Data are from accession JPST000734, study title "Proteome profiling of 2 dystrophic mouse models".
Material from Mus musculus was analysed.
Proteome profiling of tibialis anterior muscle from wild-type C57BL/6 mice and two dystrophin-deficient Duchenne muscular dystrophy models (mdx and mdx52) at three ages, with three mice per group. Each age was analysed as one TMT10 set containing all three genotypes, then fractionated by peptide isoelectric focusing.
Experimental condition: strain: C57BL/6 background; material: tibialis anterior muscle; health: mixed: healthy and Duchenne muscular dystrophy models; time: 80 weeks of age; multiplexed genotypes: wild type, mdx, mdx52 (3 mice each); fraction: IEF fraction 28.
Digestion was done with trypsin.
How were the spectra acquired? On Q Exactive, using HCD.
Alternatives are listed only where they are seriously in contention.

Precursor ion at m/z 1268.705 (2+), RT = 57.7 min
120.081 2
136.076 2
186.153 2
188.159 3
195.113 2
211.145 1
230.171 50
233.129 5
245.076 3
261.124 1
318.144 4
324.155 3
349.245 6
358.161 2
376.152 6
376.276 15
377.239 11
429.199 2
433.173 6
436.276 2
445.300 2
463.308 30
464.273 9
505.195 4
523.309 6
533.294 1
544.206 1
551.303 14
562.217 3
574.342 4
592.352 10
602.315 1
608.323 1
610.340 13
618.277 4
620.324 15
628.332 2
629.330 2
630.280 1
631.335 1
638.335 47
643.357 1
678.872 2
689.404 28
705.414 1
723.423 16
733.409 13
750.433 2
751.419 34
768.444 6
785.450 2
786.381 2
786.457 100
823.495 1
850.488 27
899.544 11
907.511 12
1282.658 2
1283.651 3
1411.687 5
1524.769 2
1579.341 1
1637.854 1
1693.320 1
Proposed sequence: (tmt)-FSSSIVGPYDEIILPPESK(tmt) (firm, 99%)
Molecular formula: C112[13C]8H188N22[15N]2O35; Intensity explained: 93%; Cleavages seen: 16 of 18; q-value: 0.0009; Protein match: Oxaloacetate tautomerase Fahd2a, mitochondrial (Fahd2a, Q3TC72); Protein positions: 136-154; Protein's organism: Mus musculus; Residues the ladder does not order: P8-D10
Peaks accounted for:
376.276  y1
463.308  y2
592.352  y3
689.404  y4
786.457  y5
899.544  y6
377.239  b1
464.273  b2
551.303  b3
638.335  b4
751.419  b5
850.488  b6
907.511  b7
1282.658  b10
1411.687  b11
1524.769  b12
1637.854  b13
445.300  y2-H2O
574.342  y3-H2O
768.444  y5-H2O
533.294  b3-H2O
620.324  b4-H2O
733.409  b5-H2O
349.245  a1
436.276  a2
523.309  a3
610.340  a4
723.423  a5
195.113  int PP
211.145  int LP
233.129  int PY-CO
245.076  int DE
261.124  int PY
318.144  int GPY
324.155  int PPE
358.161  int DEI
376.152  int PYD
433.173  int GPYD
505.195  int PYDE
618.277  int PYDEI
120.081  immonium F
136.076  immonium Y
230.171  intact tag